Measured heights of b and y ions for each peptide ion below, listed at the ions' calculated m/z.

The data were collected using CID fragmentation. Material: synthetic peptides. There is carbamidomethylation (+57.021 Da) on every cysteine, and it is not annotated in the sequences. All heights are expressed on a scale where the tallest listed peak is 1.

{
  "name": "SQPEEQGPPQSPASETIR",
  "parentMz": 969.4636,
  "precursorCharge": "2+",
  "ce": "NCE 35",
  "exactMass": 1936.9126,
  "peak_list": [[861.918,1.00,"y(16)(2+)"],[1239.633,0.18,"y(12)"],[1182.611,0.15,"y(11)"],[773.415,0.10,"y(7)"],[853.369,0.10,"b(8)"],[860.447,0.09,"y(8)"],[756.316,0.05,"b(7)"],[925.948,0.05,"y(17)(2+)"],[699.294,0.04,"b(6)"],[1078.480,0.04,"b(10)"],[1165.512,0.04,"b(11)"],[1367.691,0.04,"y(13)"],[1763.808,0.04,"b(17)"],[605.325,0.03,"y(5)"],[950.421,0.03,"b(9)"],[1496.734,0.03,"y(14)"],[389.251,0.02,"y(3)"],[591.809,0.02,"y(11)(2+)"],[813.392,0.02,"y(15)(2+)"],[1085.559,0.02,"y(10)"],[1722.829,0.02,"y(16)"],[518.293,0.01,"y(4)"],[571.236,0.01,"b(5)"],[1420.634,0.01,"b(14)"]]
}

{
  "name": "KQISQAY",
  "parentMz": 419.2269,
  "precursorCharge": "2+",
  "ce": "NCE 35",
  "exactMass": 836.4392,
  "peak_list": [[656.373,1.00,"b(6)"],[182.081,0.52,"y(1)"],[370.245,0.36,"b(3)"],[468.209,0.29,"y(4)"],[585.336,0.25,"b(5)"],[253.118,0.19,"y(2)"],[328.690,0.09,"b(6)(2+)"],[581.293,0.06,"y(5)"],[457.277,0.05,"b(4)"],[381.177,0.04,"y(3)"],[257.161,0.02,"b(2)"]]
}

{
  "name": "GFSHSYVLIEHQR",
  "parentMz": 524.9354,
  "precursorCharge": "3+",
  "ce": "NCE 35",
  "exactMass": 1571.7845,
  "peak_list": [[684.855,1.00,"y(11)(2+)"],[569.279,0.71,"y(4)"],[440.236,0.60,"y(3)"],[516.220,0.59,"b(5)"],[641.339,0.43,"y(10)(2+)"],[572.809,0.40,"y(9)(2+)"],[682.363,0.37,"y(5)"],[891.436,0.37,"b(8)"],[778.352,0.26,"b(7)"],[341.685,0.21,"y(5)(2+)"],[398.227,0.16,"y(6)(2+)"],[635.814,0.16,"b(11)(2+)"],[220.622,0.15,"y(3)(2+)"],[303.178,0.13,"y(2)"],[502.764,0.13,"b(9)(2+)"],[429.188,0.12,"b(4)"],[795.447,0.11,"y(6)"],[446.222,0.10,"b(8)(2+)"],[679.283,0.06,"b(6)"],[1004.520,0.06,"b(9)"],[1133.563,0.06,"b(10)"],[175.119,0.05,"y(1)"],[205.097,0.05,"b(2)"],[699.844,0.05,"b(12)(2+)"],[285.143,0.04,"y(4)(2+)"],[389.680,0.04,"b(7)(2+)"],[215.098,0.03,"b(4)(2+)"],[292.129,0.03,"b(3)"],[567.285,0.03,"b(10)(2+)"],[758.389,0.03,"y(12)(2+)"],[529.293,0.02,"y(8)(2+)"],[894.516,0.02,"y(7)"],[1057.579,0.02,"y(8)"]]
}

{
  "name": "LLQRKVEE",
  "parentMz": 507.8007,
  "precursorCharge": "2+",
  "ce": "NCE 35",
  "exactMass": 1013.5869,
  "peak_list": [[434.274,1.00,"b(7)(2+)"],[738.498,0.81,"b(6)"],[451.259,0.43,"y(7)(2+)"],[394.717,0.41,"y(6)(2+)"],[788.426,0.40,"y(6)"],[639.430,0.34,"b(5)"],[369.753,0.25,"b(6)(2+)"],[227.175,0.19,"b(2)"],[376.171,0.15,"y(3)"],[660.367,0.11,"y(5)"],[355.234,0.10,"b(3)"],[277.103,0.09,"y(2)"],[867.541,0.06,"b(7)"],[148.060,0.04,"y(1)"],[901.510,0.04,"y(7)"],[320.219,0.02,"b(5)(2+)"],[511.335,0.02,"b(4)"]]
}

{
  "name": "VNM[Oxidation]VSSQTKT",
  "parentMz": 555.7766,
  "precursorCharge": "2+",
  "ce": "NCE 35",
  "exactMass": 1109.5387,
  "peak_list": [[547.254,1.00,"b(5)"],[496.247,0.73,"b(9)(2+)"],[460.222,0.67,"b(4)"],[651.331,0.57,"y(6)"],[863.393,0.50,"b(8)"],[506.242,0.43,"y(9)(2+)"],[750.399,0.33,"y(7)"],[897.435,0.33,"y(8)"],[248.160,0.20,"y(2)"],[361.154,0.20,"b(3)"],[349.208,0.17,"y(3)"],[214.119,0.13,"b(2)"],[564.299,0.13,"y(5)"],[634.286,0.13,"b(6)"],[991.488,0.13,"b(9)"],[449.221,0.07,"y(8)(2+)"],[477.267,0.03,"y(4)"]]
}

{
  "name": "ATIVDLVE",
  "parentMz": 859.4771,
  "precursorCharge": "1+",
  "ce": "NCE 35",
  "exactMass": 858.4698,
  "peak_list": [[712.424,1.00,"b(7)"],[613.356,0.44,"b(6)"],[500.271,0.06,"b(5)"],[574.308,0.04,"y(5)"],[385.245,0.03,"b(4)"],[475.240,0.03,"y(4)"],[687.392,0.01,"y(6)"]]
}